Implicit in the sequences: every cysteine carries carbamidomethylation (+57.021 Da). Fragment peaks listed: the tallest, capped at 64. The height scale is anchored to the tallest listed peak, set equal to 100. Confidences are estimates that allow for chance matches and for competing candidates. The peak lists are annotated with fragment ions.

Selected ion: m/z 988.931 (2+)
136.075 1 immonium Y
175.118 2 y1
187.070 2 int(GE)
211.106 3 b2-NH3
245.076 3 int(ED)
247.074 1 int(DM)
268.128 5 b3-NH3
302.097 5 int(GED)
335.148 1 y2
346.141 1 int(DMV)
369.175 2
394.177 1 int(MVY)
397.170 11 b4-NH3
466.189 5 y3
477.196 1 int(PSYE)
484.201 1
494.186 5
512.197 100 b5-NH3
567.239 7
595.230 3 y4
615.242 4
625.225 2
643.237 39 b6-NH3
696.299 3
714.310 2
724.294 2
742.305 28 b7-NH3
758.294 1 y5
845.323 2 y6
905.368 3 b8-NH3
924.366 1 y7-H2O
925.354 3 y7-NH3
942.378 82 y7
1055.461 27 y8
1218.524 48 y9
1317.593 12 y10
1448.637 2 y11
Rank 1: INGEDMVYLPSYEMCR [near certain]
Modifications: only the fixed ones
Molecular formula: C84H129N21O28S3
Monoisotopic mass: 1975.8478 Da
Intensity explained: 93%
Cleavages seen: 11 of 15
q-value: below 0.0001
Organism: Drosophila melanogaster
Observed mass: 1975.847 Da

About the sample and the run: Organism: Drosophila melanogaster. Recorded for this sample: material: whole larvae lysate; extract: anti-Myc immunoprecipitation. Peptides were generated by digestion with trypsin. MS/MS acquired on Q Exactive.